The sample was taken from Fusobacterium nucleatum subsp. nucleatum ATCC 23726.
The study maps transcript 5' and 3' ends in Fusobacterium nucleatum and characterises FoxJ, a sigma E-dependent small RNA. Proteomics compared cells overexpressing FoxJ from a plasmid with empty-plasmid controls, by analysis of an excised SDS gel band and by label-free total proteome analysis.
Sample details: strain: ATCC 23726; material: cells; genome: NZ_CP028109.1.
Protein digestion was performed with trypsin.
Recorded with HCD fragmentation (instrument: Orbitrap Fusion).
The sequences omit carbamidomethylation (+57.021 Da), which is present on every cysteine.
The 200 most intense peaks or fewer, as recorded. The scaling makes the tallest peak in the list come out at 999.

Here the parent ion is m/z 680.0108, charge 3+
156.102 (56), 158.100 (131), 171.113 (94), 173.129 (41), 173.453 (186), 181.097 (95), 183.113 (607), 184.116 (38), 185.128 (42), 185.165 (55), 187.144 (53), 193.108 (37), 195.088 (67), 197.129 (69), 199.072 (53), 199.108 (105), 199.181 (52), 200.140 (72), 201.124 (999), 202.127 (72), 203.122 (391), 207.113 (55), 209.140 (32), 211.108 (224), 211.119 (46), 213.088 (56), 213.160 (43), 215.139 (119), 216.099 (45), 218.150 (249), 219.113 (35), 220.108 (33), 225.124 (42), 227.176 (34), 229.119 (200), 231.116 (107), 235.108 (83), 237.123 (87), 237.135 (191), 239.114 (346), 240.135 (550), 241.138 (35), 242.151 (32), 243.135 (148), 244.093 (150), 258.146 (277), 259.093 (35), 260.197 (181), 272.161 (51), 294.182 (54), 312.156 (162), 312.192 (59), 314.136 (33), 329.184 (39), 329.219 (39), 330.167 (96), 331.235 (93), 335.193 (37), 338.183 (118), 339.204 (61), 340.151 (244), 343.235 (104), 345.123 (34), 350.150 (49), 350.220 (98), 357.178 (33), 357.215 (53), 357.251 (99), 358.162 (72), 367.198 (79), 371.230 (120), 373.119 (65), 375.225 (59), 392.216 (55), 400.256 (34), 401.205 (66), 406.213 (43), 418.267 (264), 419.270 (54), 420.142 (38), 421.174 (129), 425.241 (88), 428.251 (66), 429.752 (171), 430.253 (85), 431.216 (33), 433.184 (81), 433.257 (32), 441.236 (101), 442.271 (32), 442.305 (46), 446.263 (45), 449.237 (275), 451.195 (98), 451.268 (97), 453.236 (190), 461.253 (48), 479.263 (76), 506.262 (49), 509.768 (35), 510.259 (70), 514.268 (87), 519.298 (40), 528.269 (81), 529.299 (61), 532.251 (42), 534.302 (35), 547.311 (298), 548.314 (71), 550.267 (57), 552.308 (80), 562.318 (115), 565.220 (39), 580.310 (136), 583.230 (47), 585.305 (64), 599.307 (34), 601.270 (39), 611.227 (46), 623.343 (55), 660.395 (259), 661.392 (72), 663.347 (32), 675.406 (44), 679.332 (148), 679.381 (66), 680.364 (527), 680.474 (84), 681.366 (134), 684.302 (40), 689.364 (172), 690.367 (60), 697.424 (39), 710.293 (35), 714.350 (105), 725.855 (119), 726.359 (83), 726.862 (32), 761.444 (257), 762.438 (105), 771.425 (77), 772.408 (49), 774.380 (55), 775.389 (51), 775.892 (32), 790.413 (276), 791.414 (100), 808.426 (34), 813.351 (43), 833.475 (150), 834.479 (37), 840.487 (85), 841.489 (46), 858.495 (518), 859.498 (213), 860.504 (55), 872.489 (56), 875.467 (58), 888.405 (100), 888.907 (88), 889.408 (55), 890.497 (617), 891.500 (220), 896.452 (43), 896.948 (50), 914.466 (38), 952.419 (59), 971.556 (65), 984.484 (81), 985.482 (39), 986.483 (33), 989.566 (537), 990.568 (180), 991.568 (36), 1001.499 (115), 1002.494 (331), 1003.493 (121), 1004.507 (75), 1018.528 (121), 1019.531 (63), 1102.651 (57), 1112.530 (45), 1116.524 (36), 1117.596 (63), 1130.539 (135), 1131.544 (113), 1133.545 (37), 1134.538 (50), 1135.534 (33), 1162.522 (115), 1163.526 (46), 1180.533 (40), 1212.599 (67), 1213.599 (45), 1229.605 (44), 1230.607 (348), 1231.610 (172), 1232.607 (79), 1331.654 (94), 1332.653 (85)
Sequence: EVELVHTPDCPTIESLAK
Confidence: very high
Modifications: only the fixed ones
Mass error: +0.8 ppm
Explained intensity: 41%
Bonds covered: 13 of 17
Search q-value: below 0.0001
Source protein: Proline--tRNA ligase (proS, Q8RIE2)
Location: 250-267
Protein's organism: Fusobacterium nucleatum
Residues the ladder does not order: E1-V2, L4-H6, A17-K18
Ions assigned: 218.150 [y2], 331.235 [y3], 418.267 [y4], 547.311 [y5], 660.395 [y6], 761.444 [y7], 858.495 [y8], 429.752 [y8++], 1018.528 [y9], 509.768 [y9++], 1133.545 [y10], 1230.607 [y11], 1331.654 [y12], 229.119 [b2], 358.162 [b3], 808.426 [b7], 1180.533 [b10], 200.140 [y2-H2O], 400.256 [y4-H2O], 529.299 [y5-H2O], 840.487 [y8-H2O], 1001.499 [y9-NH3], 1116.524 [y10-NH3], 1212.599 [y11-H2O], 725.855 [y13-H2O++], 896.452 [y16-H2O++], 211.108 [b2-H2O], 340.151 [b3-H2O], 552.308 [b5-H2O], 689.364 [b6-H2O], 790.413 [b7-H2O], 1002.494 [b9-H2O], 1162.522 [b10-H2O], 201.124 [a2], 330.167 [a3], 272.161 [SLA internal], 294.182 [PTI-H2O internal], 312.192 [PTI internal], 314.136 [TPD internal], 338.183 [VHT internal], 350.220 [LVH internal], 373.119 [PDC internal], 401.205 [ESLA internal], 431.216 [TIES internal], 441.236 [PTIE internal], 451.195 [HTPD internal], 451.268 [LVHT internal], 479.263 [ELVH internal], 528.269 [PTIES internal], 684.302 [PDCPTI internal], 202.127 [a2 13C], 419.270 [y4 13C], 430.253 [y8++ 13C], 548.314 [y5 13C], 690.367 [b6-H2O 13C], 726.359 [y13-H2O++ 13C], 726.862 [y13-H2O++ 13C2], 791.414 [b7-H2O 13C], 841.489 [y8-H2O 13C], 859.498 [y8 13C], 860.504 [y8 13C2], 896.948 [y16-H2O++ 13C], 1003.493 [b9-H2O 13C], 1019.531 [y9 13C], 1163.526 [b10-H2O 13C], 1213.599 [y11-H2O 13C], 1231.610 [y11 13C], 1232.607 [y11 13C2], 1332.653 [y12 13C]